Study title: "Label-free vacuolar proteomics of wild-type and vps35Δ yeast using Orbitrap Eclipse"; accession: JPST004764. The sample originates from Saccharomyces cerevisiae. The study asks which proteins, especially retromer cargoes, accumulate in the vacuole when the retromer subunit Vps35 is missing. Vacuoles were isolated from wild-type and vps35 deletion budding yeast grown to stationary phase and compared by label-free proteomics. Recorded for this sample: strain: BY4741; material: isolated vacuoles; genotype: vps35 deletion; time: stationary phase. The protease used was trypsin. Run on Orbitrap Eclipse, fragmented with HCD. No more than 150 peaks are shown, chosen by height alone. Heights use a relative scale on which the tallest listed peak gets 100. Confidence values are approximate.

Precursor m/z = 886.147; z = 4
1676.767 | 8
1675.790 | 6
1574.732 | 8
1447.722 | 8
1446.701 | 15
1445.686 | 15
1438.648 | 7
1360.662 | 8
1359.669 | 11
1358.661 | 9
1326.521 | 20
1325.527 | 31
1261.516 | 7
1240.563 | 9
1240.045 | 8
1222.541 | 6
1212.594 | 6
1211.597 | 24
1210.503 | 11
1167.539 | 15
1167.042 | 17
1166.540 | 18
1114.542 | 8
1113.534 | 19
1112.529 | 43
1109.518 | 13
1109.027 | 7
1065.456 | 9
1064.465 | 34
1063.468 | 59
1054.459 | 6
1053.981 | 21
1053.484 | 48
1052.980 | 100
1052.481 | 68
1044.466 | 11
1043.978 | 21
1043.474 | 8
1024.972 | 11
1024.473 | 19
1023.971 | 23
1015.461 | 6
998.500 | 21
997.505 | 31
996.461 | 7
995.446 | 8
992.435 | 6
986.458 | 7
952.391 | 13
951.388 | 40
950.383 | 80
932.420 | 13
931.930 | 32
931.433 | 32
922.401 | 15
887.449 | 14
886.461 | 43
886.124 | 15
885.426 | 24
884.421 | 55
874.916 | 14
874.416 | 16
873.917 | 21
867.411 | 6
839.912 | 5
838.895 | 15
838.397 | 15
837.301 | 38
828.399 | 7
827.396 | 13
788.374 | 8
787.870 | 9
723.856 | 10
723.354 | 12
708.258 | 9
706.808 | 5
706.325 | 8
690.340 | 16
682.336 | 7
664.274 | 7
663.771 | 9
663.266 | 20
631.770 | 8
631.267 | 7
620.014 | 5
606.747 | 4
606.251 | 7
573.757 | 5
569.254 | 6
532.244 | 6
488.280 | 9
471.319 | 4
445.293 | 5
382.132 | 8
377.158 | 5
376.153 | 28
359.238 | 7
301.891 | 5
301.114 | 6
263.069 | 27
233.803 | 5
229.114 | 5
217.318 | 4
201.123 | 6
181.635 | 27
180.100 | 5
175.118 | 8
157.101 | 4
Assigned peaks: 175.118 = y1+, 263.069 = int M[Oxidation]D, 301.114 = int GQD, 359.238 = y3+, 376.153 = int IM[Oxidation]D, 377.158 = int IM[Oxidation]D isotope, 382.132 = b3+, 488.280 = y4+, 532.244 = b10++, 569.254 = int PGGDEI, 663.266 = b12++, 663.771 = b12++ isotope, 664.274 = b12++ 2nd isotope, 690.340 = y6+, 708.258 = b7+, 723.354 = y13++, 723.856 = y13++ isotope, 787.870 = y14++, 788.374 = y14++ isotope, 827.396 = y7+, 828.399 = y7+ isotope, 837.301 = b8+, 838.397 = y15++, 838.895 = y15++ isotope, 873.917 = y16++, 874.416 = y16++ isotope, 874.916 = y16++ 2nd isotope, 884.421 = y8+, 885.426 = y8+ isotope, 931.433 = y17++, 931.930 = y17++ isotope, 950.383 = b9+, 951.388 = b9+ isotope, 952.391 = b9+ 2nd isotope, 986.458 = y18-H2O++, 995.446 = y18++, 997.505 = y9+, 1015.461 = y19-NH3++, 1023.971 = y19++, 1024.473 = y19++ isotope, 1024.972 = y19++ 2nd isotope, 1043.474 = y20-H2O++, 1043.978 = y20-NH3++, 1052.481 = y20++, 1052.980 = y20++ isotope, 1053.484 = y20++ 2nd isotope, 1053.981 = y20++ 3rd isotope, 1063.468 = b10+, 1064.465 = b10+ isotope, 1109.027 = y21++, 1112.529 = y10+, 1113.534 = y10+ isotope, 1114.542 = y10+ 2nd isotope, 1166.540 = y22++, 1167.042 = y22++ isotope, 1167.539 = y22++ 2nd isotope, 1210.503 = b11+, 1211.597 = y11+, 1212.594 = y11+ isotope, 1240.045 = y23++, 1325.527 = b12+, 1326.521 = b12+ isotope, 1358.661 = y12+, 1359.669 = y12+ isotope, 1360.662 = y12+ 2nd isotope, 1445.686 = y13+, 1446.701 = y13+ isotope, 1574.732 = y14+, 1675.790 = y15+
Candidates, best first:
1) DEHPGGDEIIM[Oxidation]DLGGQDATESFVDIGHSDEALR, probability 99%
PTMs: oxidation on M11
Elemental formula: C147H225N41O59S
Calculated mass: 3540.5587 Da
Intensity explained: 80%
Cleavages seen: 25 of 32
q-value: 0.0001
Organism: Saccharomyces cerevisiae
Measured neutral mass: 3540.559 Da
Stretches of unproven order: D1-H3, P4-D7, S28-D29, A31-L32